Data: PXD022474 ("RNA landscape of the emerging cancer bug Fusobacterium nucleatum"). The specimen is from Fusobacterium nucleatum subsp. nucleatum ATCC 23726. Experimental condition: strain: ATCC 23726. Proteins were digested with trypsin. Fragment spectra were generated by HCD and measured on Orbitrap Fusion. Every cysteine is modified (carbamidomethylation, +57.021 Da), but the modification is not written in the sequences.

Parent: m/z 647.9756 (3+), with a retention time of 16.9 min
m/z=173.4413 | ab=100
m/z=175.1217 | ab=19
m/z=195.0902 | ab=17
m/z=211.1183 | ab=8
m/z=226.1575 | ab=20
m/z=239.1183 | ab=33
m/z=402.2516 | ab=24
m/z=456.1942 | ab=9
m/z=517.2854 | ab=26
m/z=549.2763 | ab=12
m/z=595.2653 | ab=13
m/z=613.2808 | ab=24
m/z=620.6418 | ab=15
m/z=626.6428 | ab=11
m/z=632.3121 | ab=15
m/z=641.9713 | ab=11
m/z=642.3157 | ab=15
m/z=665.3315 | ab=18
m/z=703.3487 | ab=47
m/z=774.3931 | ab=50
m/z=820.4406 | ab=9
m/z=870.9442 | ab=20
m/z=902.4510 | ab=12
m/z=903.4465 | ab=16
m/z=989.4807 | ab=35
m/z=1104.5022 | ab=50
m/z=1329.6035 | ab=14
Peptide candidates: {"HTLM(ox)NPKDSQAADDQVR": "99%"}
PTMs: oxidation on M4
Chemical formula: C78H128N26O30S
Theoretical neutral mass: 1940.9010 Da
Matched intensity: 67%
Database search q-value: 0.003
Observed mass: 1940.905 Da
Specificity: one end was not made by the enzyme
Residues whose order the peaks leave open: H1-T2, L3-N5, P6-K7, Q15-V16
Peaks accounted for:
ion	m/z
y1+	175.1217
y3+	402.2516
y4+	517.2854
y5+	632.3121
y6+	703.3487
y7+	774.3931
y8+	902.4510
y9+	989.4807
y10+	1104.5022
y12++	665.3315
b2+	239.1183
b5+	613.2808
b5-H2O+	595.2653
b7-H2O+	820.4406
a2+	211.1183
p-H2O+++	641.9713
p-NH3+++	642.3157
int(PK)	226.1575